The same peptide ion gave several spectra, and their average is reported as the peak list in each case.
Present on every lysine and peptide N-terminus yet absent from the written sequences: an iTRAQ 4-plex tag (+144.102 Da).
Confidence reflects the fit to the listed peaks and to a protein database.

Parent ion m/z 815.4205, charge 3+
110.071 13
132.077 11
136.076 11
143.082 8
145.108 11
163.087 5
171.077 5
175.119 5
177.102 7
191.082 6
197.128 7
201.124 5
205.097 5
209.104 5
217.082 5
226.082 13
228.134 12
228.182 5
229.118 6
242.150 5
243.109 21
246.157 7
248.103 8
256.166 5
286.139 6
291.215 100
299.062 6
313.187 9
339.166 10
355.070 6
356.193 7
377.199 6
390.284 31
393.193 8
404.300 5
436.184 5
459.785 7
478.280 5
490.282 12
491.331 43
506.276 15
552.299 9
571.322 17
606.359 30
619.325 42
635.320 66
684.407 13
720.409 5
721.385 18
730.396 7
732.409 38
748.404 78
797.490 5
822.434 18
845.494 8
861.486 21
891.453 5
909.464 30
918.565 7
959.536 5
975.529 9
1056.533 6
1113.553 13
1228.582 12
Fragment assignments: 291.215 = y1, 748.404 = b5, 635.320 = b4, 491.331 = y3, 390.284 = y2, 909.464 = y7, 606.359 = y4, 243.109 = internal NQ, 861.486 = b6, 721.385 = y5, 822.434 = y6, 571.322 = b4-64, 506.276 = b3, 684.407 = b5-64, 1113.553 = y9, 228.134 = internal LN, 1228.582 = y10, 145.108 = intact tag, 975.529 = b7, 393.193 = b2, 246.157 = b1, 177.102 = internal GF-28, 356.193 = internal LNQ, 730.396 = b5-18, 286.139 = internal LDG, 229.118 = internal LD, 1056.533 = y8, 478.280 = a3, 205.097 = internal GF, 201.124 = internal TV, 242.150 = internal QL, 720.409 = a5, 891.453 = y7-18, 797.490 = b6-64, 217.082 = internal TD
ID: TM[Oxidation]LELLNQLDGFSTDDTVK
ID confidence: very strong
Modified residues: oxidation on M2; Calculated mass: 2443.2396 Da

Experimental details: Source species: Plasmodium falciparum. How were the ions fragmented? By HCD.